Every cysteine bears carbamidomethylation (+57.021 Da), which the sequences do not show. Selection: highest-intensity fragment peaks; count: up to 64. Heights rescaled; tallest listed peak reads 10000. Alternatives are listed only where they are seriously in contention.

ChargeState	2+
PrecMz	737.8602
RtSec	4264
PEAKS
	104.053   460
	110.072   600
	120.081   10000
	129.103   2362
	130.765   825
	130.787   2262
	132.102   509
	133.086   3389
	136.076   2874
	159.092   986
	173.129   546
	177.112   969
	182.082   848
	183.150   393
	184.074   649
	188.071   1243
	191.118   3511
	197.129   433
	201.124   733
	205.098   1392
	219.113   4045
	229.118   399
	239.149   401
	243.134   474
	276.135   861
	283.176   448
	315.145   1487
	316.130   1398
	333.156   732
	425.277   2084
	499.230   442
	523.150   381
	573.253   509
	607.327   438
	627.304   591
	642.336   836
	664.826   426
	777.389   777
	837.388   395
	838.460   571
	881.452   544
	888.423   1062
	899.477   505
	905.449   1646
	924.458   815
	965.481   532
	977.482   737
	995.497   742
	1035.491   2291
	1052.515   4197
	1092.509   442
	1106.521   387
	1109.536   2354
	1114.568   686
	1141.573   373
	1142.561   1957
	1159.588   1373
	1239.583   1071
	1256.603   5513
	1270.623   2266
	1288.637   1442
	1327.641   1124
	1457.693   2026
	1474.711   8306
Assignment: FAFGSKDKNFQW
Confidence: confident, 99%
Runners-up: none in contention
Modified residues: none
Calculated mass: 1473.7041 Da
Precursor error: +1.2 ppm
Matched intensity: 61%
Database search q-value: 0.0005
Source protein: E3 SUMO-protein ligase RanBP2 (RANBP2, P49792)
Measured neutral mass: 1473.706 Da
Order not shown by the fragments: D7-K8
Peak assignments: 205.098 y(1), 333.156 y(2), 837.388 y(6), 965.481 y(7), 1052.515 y(8), 1109.536 y(9), 1256.603 y(10), 1327.641 y(11), 219.113 b(2), 881.452 b(8), 995.497 b(9), 1142.561 b(10), 1270.623 b(11), 315.145 y(2)-H2O, 316.130 y(2)-NH3, 1035.491 y(8)-NH3, 1092.509 y(9)-NH3, 1239.583 y(10)-NH3, 977.482 b(9)-H2O, 627.304 b(11)-NH3++, 191.118 a(2), 1114.568 a(10), 1474.711 p, 276.135 internal FQ, 120.081 F immonium, 159.092 W immonium

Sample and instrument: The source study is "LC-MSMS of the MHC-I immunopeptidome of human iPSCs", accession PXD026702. The sample was obtained from Homo sapiens. The study profiles MHC class I-presented peptides of human induced pluripotent stem cells to find pluripotency-associated peptides that could serve as shared tumor-specific antigens. Three iPSC lines were analysed either untreated or after interferon gamma treatment to raise MHC-I levels, each in two technical injections. Digestion enzyme: none used. Spectrometer: Q Exactive HF.